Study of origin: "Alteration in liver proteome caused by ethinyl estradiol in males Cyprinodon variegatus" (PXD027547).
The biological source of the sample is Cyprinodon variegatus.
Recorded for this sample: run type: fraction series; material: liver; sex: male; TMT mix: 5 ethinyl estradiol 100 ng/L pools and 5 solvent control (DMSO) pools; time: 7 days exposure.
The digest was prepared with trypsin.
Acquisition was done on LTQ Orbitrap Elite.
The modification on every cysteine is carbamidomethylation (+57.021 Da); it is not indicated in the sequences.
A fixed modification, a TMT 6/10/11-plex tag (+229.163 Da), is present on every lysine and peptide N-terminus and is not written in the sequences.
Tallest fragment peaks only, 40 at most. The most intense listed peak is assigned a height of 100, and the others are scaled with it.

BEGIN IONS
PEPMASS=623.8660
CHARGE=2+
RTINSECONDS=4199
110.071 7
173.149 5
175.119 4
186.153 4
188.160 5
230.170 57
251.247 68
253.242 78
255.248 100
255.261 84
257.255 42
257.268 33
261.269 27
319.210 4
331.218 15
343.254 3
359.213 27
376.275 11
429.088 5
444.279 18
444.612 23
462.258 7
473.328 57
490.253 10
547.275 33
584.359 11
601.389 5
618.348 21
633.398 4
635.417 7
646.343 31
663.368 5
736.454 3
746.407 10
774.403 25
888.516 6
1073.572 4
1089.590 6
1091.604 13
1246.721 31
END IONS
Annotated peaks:
376.275 y1 +K
473.328 y2 +P
601.389 y3 +Q
888.516 y6 +MGV
359.213 b1 +E
490.253 b2 +M
547.275 b3 +G
646.343 b4 +V
774.403 b5 +Q
584.359 y3-NH3
331.218 a1
462.258 a2
618.348 a4
746.407 a5
1246.721 prec
230.170 intact tag
Sequence: EMGVQPK
Confidence: confident
Formula: C49[13C]8H97N11[15N]2O15S | Theoretical neutral mass: 1245.7157 Da | Precursor mass error: +1.4 ppm | Bonds covered: 6 of 6 | Observed mass: 1245.717 Da